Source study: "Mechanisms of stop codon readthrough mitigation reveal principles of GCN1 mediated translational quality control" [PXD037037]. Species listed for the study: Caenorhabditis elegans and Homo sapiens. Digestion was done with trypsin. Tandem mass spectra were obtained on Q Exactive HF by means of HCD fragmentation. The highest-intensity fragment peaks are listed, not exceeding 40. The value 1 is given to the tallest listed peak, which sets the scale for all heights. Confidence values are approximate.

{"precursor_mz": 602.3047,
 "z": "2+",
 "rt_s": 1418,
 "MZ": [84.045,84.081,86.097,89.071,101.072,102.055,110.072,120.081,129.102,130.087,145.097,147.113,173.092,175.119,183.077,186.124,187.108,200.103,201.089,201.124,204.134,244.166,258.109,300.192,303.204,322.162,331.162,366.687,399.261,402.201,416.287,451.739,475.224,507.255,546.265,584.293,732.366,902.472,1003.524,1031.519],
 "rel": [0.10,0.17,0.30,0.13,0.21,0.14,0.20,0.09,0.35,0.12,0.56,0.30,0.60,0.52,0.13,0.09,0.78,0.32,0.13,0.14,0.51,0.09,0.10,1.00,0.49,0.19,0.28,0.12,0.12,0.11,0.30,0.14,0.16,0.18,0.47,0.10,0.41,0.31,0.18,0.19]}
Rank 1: TAEGLK(cm)ANADR
How sure: 75%
Measured neutral mass: 1202.595 Da
What each peak is:
  84.045 immonium E-H2O
  86.097 immonium L/I
  102.055 immonium E
  145.097 a2
  173.092 b2
  175.119 y1
  258.109 int AEG
  366.687 y6 2+
  451.739 y8 2+
  475.224 y4
  507.255 y9-H2O 2+
  546.265 y5
  732.366 y6
  902.472 y8
  1031.519 y9